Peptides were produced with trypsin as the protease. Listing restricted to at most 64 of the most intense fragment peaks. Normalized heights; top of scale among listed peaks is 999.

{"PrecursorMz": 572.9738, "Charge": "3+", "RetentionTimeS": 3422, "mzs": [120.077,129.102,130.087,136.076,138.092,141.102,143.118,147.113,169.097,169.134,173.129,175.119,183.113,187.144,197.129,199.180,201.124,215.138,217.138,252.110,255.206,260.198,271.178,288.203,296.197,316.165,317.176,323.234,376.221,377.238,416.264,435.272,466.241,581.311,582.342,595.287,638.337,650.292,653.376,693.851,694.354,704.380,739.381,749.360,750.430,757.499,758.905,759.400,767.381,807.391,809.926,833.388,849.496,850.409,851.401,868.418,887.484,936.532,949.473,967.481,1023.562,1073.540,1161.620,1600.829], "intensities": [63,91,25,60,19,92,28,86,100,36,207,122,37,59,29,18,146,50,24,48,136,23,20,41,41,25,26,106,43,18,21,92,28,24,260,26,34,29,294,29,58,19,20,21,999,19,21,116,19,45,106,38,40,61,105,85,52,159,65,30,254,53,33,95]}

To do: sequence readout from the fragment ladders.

Precursor (3+) at m/z 572.9738: neutral mass 1715.900 Da.

y series, read from the C-terminus, starting from water plus a proton (19.018):
y1 175.119: +156.101 = R
y2 288.203: +113.084 = L/I
y3 435.272: +147.069 = F
y4 582.342: +147.070 = F
y5 653.376: +71.034 = A
y6 750.430: +97.054 = P
y7 849.496: +99.066 = V
y8 936.532: +87.036 = S
y9 1023.562: +87.030 = S
Remaining mass between the last y ion and MH+: 693.34 = a gap, left open

Starting from a proton (1.007), the b series reads from the N-terminus:
b2 201.124: +200.117 = a gap (could be L/I + S, or T + V, in either order)
b 694.354: +493.230 = a gap, left open
b 868.418: +174.064 = a gap consistent with S + S
b 967.481: +99.063 = V

The steps fix [gap 200.117][gap 493.230]SSVPAFFLR, where a mass stands for residues that they leave open. Each L may be isoleucine.

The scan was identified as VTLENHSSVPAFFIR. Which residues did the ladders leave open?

VT accounts for the 200.117 gap (calc. 200.116).
LENH accounts for the 493.230 gap (calc. 493.228).
Calculated mass 1715.900 Da; observed 1715.900 Da.

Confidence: near certain
Fragment assignments: {"175.119": "y(1)", "288.203": "y(2)", "435.272": "y(3)", "582.342": "y(4)", "653.376": "y(5)", "750.430": "y(6)", "849.496": "y(7)", "936.532": "y(8)", "1023.562": "y(9)", "758.905": "y(13)++", "201.124": "b(2)", "694.354": "b(6)", "868.418": "b(8)", "967.481": "b(9)", "271.178": "y(2)-NH3", "693.851": "y(12)-NH3++", "1600.829": "y(14)-NH3", "183.113": "b(2)-H2O", "296.197": "b(3)-H2O", "850.409": "b(8)-H2O", "949.473": "b(9)-H2O", "173.129": "a(2)", "141.102": "PA-CO internal", "169.097": "PA internal", "169.134": "VP-CO internal", "187.144": "TL-CO internal", "197.129": "VP internal", "215.138": "TL internal", "252.110": "NH internal", "316.165": "PAF internal"}